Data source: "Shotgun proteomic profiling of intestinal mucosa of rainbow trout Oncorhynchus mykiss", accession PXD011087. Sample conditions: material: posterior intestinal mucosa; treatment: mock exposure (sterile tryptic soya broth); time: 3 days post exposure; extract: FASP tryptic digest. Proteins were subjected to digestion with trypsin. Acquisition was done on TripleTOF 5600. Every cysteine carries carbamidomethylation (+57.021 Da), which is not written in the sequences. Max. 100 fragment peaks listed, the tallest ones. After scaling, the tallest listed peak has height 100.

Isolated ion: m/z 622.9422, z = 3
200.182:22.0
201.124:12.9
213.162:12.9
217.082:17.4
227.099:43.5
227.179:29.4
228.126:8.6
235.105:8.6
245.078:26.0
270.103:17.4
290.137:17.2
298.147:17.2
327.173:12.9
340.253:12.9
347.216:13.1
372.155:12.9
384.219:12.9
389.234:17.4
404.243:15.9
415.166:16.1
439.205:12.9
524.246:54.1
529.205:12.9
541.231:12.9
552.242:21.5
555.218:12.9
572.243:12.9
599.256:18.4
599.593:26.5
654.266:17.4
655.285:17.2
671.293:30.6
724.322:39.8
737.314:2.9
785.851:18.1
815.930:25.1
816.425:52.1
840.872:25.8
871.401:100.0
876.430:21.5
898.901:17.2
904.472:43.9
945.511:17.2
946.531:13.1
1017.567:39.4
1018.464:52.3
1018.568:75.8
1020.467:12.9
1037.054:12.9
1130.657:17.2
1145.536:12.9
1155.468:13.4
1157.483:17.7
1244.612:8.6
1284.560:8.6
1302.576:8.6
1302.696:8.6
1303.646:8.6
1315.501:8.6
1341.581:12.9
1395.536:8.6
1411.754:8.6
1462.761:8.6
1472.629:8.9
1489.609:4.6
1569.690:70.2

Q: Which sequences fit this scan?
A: APEPMGEHFFAESFDR (confidence 99%)

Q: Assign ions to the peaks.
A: [(871.401, "y7"), (1569.690, "y13"), (524.246, "y4"), (1018.464, "y8"), (724.322, "y6"), (671.293, "y11^2"), (840.872, "y14-H2O^2"), (415.166, "internal EPMG"), (572.243, "b10^2"), (1341.581, "y11"), (1472.629, "y12"), (1284.560, "y10")]

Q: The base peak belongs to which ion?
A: The peak at m/z 871.401 is the ion y7, which here means the last 7 residues (FAESFDR), charge 1+.

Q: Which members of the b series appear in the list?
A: b10.

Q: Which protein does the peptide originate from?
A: Calnexin (A0A8C7NW13), residues 104 to 119; number of other genes with the same peptide: 2.